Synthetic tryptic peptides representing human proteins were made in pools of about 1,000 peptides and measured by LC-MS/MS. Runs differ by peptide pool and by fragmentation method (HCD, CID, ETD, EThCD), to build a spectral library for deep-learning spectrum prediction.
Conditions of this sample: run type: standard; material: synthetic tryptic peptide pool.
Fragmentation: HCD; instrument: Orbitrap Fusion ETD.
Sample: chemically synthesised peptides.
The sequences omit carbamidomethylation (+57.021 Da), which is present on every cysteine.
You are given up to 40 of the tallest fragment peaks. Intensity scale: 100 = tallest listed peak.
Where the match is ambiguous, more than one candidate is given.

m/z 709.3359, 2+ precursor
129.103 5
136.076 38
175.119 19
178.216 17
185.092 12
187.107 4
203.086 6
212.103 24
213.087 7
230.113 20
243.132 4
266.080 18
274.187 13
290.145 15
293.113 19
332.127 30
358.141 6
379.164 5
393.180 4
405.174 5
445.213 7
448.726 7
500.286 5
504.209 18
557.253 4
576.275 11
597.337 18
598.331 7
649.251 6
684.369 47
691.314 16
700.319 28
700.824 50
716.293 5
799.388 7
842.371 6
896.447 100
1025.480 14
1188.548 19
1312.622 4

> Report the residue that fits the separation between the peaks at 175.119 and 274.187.
The spacing comes out at 99.068. That corresponds to valine (V), residue mass 99.068.

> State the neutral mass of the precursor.
1416.657 Da, where the mass equals 2 times (m/z − 1.00728).

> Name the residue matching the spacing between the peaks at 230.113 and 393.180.
Delta = 163.067; match: tyrosine (Y) (residue mass 163.063).

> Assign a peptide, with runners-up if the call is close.
  QTYEPDSPPEVR (prob. 0.99)

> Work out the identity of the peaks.
m/z 136.076: imm. Y
m/z 175.119: y1
m/z 185.092: internal SP
m/z 212.103: b2-H2O
m/z 213.087: b2-NH3
m/z 230.113: b2
m/z 274.187: y2
m/z 293.113: internal YE
m/z 393.180: b3
m/z 448.726: y8^2
m/z 500.286: y4
m/z 504.209: b4-H2O
m/z 597.337: y5
m/z 598.331: y5 iso1
m/z 684.369: y6
m/z 700.319: p-H2O^2
m/z 700.824: p-NH3^2
m/z 716.293: b6-H2O
m/z 799.388: y7
m/z 896.447: y8
m/z 1025.480: y9
m/z 1188.548: y10

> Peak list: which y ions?
y1, y2, y4, y5, y6, y7, y8, y9 and y10.

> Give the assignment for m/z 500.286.
Identity of m/z 500.286: y4 - the last 4 residues (PEVR), charge 1+.